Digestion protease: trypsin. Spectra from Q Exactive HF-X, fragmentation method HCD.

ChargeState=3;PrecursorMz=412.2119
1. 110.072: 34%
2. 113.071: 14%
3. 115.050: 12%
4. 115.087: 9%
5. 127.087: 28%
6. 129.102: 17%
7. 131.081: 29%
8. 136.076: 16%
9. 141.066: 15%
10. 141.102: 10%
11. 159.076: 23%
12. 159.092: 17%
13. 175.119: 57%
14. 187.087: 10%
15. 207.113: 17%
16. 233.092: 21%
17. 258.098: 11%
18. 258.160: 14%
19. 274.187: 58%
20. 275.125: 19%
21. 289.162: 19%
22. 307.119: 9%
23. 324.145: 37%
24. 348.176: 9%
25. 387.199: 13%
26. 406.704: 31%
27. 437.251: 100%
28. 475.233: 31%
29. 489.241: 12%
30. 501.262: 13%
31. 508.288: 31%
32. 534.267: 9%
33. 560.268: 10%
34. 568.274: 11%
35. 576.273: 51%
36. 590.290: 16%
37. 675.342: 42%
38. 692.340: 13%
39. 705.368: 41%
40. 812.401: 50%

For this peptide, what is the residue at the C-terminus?
R = arginine.

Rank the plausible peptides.
1) VWHHVSAENR	high, 90%

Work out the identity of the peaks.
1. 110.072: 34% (immonium H)
2. 113.071: 14% (n/a)
3. 115.050: 12% (n/a)
4. 115.087: 9% (n/a)
5. 127.087: 28% (n/a)
6. 129.102: 17% (n/a)
7. 131.081: 29% (n/a)
8. 136.076: 16% (n/a)
9. 141.066: 15% (n/a)
10. 141.102: 10% (n/a)
11. 159.076: 23% (n/a)
12. 159.092: 17% (immonium W)
13. 175.119: 57% (y(1))
14. 187.087: 10% (n/a)
15. 207.113: 17% (n/a)
16. 233.092: 21% (n/a)
17. 258.098: 11% (n/a)
18. 258.160: 14% (a(2))
19. 274.187: 58% (n/a)
20. 275.125: 19% (n/a)
21. 289.162: 19% (y(2))
22. 307.119: 9% (n/a)
23. 324.145: 37% (n/a)
24. 348.176: 9% (n/a)
25. 387.199: 13% (n/a)
26. 406.704: 31% (y(7)²⁺)
27. 437.251: 100% (n/a)
28. 475.233: 31% (y(8)²⁺)
29. 489.241: 12% (y(4))
30. 501.262: 13% (n/a)
31. 508.288: 31% (n/a)
32. 534.267: 9% (n/a)
33. 560.268: 10% (b(4))
34. 568.274: 11% (y(9)²⁺)
35. 576.273: 51% (y(5))
36. 590.290: 16% (n/a)
37. 675.342: 42% (y(6))
38. 692.340: 13% (n/a)
39. 705.368: 41% (n/a)
40. 812.401: 50% (y(7))